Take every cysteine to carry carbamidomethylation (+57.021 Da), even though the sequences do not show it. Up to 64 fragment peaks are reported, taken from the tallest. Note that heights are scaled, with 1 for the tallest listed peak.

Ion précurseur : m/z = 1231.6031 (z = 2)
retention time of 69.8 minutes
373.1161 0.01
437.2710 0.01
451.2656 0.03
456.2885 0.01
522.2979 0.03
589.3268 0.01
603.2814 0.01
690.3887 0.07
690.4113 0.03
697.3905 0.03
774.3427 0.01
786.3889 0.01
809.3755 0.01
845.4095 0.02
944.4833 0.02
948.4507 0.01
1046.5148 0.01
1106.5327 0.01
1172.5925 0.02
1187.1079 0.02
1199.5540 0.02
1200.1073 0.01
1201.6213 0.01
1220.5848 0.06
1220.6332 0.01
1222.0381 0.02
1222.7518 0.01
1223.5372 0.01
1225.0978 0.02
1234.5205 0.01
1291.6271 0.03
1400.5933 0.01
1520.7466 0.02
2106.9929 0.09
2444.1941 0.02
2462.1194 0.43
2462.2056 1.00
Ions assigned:
* 437.27 = b4-H2O
* 451.27 = y3
* 522.30 = y4
* 690.39 = y6
* 697.39 = b6
* 1106.53 = y9
* 1220.58 = y10
* 1291.63 = y11
* 2106.99 = y18
* 2462.21 = parent
Best hit: ELIVNQM[Oxidation]VDIANCQQPAALYR (prob. 90%)
PTMs: oxidation on M7
Elemental formula: C105H172N30O34S2
Bonds covered: 8 of 20
Protein: Vitellogenin 3, phosvitinless (vtg3, A0A6P6KWK8)
Location: 176-196
Precursor neutral mass: 2461.192 Da
Residues whose order the peaks leave open: E1-I3, V4-Q6, M7-I10, C13-Q15, P16-A17, L19-R21

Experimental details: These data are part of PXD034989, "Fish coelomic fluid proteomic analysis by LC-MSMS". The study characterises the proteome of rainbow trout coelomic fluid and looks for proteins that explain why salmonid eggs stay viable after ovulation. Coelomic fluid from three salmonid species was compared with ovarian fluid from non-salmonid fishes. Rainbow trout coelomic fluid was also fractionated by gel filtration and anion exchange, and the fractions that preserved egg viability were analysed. Proteolysis was carried out with trypsin. The instrument was timsTOF Pro.